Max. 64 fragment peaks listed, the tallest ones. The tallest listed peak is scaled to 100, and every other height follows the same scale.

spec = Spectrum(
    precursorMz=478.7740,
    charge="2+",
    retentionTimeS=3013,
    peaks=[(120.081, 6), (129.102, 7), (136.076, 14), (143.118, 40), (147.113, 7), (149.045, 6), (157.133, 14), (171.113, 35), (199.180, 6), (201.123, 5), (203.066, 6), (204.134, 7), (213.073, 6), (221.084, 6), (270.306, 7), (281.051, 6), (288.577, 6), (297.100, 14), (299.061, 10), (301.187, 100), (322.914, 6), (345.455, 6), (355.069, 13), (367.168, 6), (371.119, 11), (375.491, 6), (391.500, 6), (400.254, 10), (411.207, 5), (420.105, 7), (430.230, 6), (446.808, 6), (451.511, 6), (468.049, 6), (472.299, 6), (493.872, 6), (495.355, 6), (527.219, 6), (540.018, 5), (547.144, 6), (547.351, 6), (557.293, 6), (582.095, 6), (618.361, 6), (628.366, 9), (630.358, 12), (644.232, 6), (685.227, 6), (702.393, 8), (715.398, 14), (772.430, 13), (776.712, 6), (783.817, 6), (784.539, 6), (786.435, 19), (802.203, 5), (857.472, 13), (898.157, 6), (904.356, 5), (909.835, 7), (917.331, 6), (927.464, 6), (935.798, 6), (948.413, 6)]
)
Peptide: VAASDLVPGK (prob. 99%)
Modifications: none | Formula: C42H73N11O14 | Theoretical neutral mass: 955.5338 Da | Precursor mass error: -0.4 ppm | Explained intensity: 43% | Taxon: Chlamydomonas reinhardtii | Order taken from the database: D5-L6
Explained peaks:
129.102	y1-H2O
143.118	a2
147.113	y1
171.113	b2
203.066	internal SD
204.134	y2
301.187	y3
400.254	y4
557.293	b6
628.366	y6
715.398	y7
786.435	y8
857.472	y9

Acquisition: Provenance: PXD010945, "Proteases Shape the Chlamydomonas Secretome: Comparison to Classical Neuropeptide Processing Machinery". The sample derives from Chlamydomonas reinhardtii. Experimental condition: material: soluble secretome of mating gametes; extract: SDS-PAGE gel slice, tryptic digest. The protease here was trypsin. Instrument of acquisition: Orbitrap Fusion.